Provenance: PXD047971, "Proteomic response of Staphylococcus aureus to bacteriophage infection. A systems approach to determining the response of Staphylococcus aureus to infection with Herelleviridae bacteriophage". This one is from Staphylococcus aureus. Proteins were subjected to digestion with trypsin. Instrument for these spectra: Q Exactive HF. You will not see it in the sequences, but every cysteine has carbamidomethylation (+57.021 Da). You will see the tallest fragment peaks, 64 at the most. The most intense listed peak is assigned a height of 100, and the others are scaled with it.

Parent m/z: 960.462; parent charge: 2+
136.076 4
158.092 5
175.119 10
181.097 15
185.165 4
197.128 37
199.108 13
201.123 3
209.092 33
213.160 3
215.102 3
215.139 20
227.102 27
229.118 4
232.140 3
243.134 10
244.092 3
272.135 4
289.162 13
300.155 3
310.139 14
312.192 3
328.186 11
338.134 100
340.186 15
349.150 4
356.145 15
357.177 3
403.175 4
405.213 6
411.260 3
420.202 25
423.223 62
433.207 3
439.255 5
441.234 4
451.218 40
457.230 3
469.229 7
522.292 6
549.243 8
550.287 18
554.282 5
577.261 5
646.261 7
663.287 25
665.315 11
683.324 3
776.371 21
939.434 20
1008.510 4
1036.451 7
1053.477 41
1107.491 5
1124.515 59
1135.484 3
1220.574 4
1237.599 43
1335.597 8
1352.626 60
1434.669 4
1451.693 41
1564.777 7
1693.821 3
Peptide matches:
1) EPEIVDLANYINEMGGR (confident, 99%)
Modifications: none | Chemical formula: C82H130N22O29S | Monoisotopic mass: 1918.9095 Da | Matched intensity: 83% | Bond coverage: 15 of 16 | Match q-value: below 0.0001 | Source protein: UDP-N-acetylglucosamine 1-carboxyvinyltransferase 1 (murA1, Q931H5) | Organism: Staphylococcus aureus | Order not fixed by the main ion series: E1-P2
Fragment ions: y(1) (175.12), y(2) (232.14), y(3) (289.16), y(4) (420.20), y(5) (549.24), y(6) (663.29), y(7) (776.37), y(8) (939.43), y(9) (1053.48), y(10) (1124.52), y(11) (1237.60), y(12) (1352.63), y(13) (1451.69), y(14) (1564.78), y(15) (1693.82), b(2) (227.10), b(3) (356.15), b(4) (469.23), b(6) (683.32), y(1)-NH3 (158.09), y(3)-NH3 (272.14), y(4)-NH3 (403.18), y(6)-NH3 (646.26), y(9)-NH3 (1036.45), y(10)-NH3 (1107.49), y(11)-NH3 (1220.57), y(12)-NH3 (1335.60), y(13)-NH3 (1434.67), b(2)-H2O (209.09), b(3)-H2O (338.13), b(4)-H2O (451.22), b(5)-H2O (550.29), b(6)-H2O (665.32), a(2) (199.11), a(4) (441.23), internal IV-CO (185.17), internal DL-CO (201.12), internal IV (213.16), internal VD (215.10), internal EI-CO (215.14), internal DL (229.12), internal EI (243.13), internal NE (244.09), internal DLA (300.16), internal IVD (328.19), internal PEI (340.19), internal ANY (349.15), internal INE (357.18), internal PEIV (439.26), internal EIVD (457.23), internal PEIVD (554.28), Y immonium (136.08)